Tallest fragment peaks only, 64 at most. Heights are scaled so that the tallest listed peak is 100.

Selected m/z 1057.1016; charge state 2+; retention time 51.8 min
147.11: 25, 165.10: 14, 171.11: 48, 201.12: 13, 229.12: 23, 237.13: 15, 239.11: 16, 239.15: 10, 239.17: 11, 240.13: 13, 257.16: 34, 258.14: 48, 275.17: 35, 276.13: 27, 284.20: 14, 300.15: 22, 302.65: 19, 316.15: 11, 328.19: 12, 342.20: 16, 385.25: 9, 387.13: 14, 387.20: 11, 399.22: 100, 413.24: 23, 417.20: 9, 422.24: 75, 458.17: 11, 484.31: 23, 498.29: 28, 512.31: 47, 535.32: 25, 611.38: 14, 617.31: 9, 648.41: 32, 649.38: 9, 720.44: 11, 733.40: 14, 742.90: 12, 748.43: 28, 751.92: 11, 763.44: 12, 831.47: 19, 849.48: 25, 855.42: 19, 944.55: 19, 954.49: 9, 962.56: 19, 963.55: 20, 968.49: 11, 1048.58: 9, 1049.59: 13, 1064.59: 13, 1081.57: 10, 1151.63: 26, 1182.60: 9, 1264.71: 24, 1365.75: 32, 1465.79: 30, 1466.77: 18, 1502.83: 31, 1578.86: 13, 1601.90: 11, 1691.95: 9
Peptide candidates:
1) VALDIVHTLSTSLDLLFQK, 0.99
Elemental formula: C97H161N23O29
Theoretical neutral mass: 2112.1831 Da
Precursor mass error: +2.6 ppm
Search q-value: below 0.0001
Observed mass: 2112.189 Da
Ions assigned:
147.11: 25 y1, 165.10: 14 none, 171.11: 48 b2, 201.12: 13 internal-LS, 229.12: 23 internal-LD, 237.13: 15 internal-VH, 239.11: 16 internal-HT, 239.15: 10 none, 239.17: 11 none, 240.13: 13 none, 257.16: 34 y2-H2O, 258.14: 48 y2-NH3, 275.17: 35 y2, 276.13: 27 internal-FQ, 284.20: 14 b3, 300.15: 22 internal-ALD, 302.65: 19 none, 316.15: 11 internal-SLD, 328.19: 12 internal-DIV, 342.20: 16 internal-LDI, 385.25: 9 none, 387.13: 14 none, 387.20: 11 none, 399.22: 100 b4, 413.24: 23 internal-ALDI, 417.20: 9 internal-TSLD, 422.24: 75 y3, 458.17: 11 none, 484.31: 23 a5, 498.29: 28 none, 512.31: 47 b5, 535.32: 25 y4, 611.38: 14 b6, 617.31: 9 none, 648.41: 32 y5, 649.38: 9 none, 720.44: 11 a7, 733.40: 14 b14(2+), 742.90: 12 y13-H2O(2+), 748.43: 28 b7, 751.92: 11 y13(2+), 763.44: 12 y6, 831.47: 19 b8-H2O, 849.48: 25 b8, 855.42: 19 none, 944.55: 19 b9-H2O, 954.49: 9 none, 962.56: 19 b9, 963.55: 20 y8, 968.49: 11 none, 1048.58: 9 parent-NH3(2+), 1049.59: 13 b10, 1064.59: 13 y9, 1081.57: 10 none, 1151.63: 26 y10, 1182.60: 9 none, 1264.71: 24 y11, 1365.75: 32 y12, 1465.79: 30 b14, 1466.77: 18 none, 1502.83: 31 y13, 1578.86: 13 b15, 1601.90: 11 y14, 1691.95: 9 b16

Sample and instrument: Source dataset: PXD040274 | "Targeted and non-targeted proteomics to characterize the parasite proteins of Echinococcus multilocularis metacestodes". The sample under study is from Echinococcus multilocularis. The sample: material: metacestode vesicle tissue; method: nanoLC C18, Q Exactive, data-dependent label-free. enzyme=trypsin. Peptides were fragmented with HCD.